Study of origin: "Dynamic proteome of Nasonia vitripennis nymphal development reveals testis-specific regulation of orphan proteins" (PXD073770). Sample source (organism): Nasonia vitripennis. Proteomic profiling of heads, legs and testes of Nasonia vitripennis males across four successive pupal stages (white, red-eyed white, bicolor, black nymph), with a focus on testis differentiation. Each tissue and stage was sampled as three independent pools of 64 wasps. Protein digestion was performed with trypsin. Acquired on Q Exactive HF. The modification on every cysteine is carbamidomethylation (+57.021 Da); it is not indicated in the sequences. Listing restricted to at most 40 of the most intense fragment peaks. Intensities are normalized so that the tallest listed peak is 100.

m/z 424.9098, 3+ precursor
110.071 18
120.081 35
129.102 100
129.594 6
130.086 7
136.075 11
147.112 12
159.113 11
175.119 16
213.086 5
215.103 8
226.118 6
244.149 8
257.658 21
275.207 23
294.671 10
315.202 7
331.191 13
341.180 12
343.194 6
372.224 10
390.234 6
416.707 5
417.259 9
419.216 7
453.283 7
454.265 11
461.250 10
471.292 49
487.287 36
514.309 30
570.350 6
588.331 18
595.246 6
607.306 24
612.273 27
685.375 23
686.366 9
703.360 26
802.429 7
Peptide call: KSVGVVDTPDKK [0.99]
Theoretical neutral mass: 1271.7085 Da; Precursor mass error: -0.7 ppm; Intensity explained: 56%; Backbone bonds with an ion: 9 of 11; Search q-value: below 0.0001; Protein: Large ribosomal subunit protein eL28 (A0A7M7T695); Protein positions: 49-60; Protein's organism: Nasonia vitripennis; Order not shown by the fragments: K1-V3
Peak labels:
m/z 129.10: y1-H2O
m/z 129.59: y2-NH3++
m/z 130.09: y1-NH3
m/z 147.11: y1
m/z 213.09: int PD
m/z 215.10: int VD
m/z 244.15: y4++
m/z 275.21: y2
m/z 294.67: y5++
m/z 315.20: b3
m/z 341.18: int PDK
m/z 343.19: b7++
m/z 372.22: b4
m/z 390.23: y3
m/z 453.28: b5-H2O
m/z 454.27: b5-NH3
m/z 471.29: b5
m/z 487.29: y4
m/z 588.33: y5
m/z 703.36: y6
m/z 802.43: y7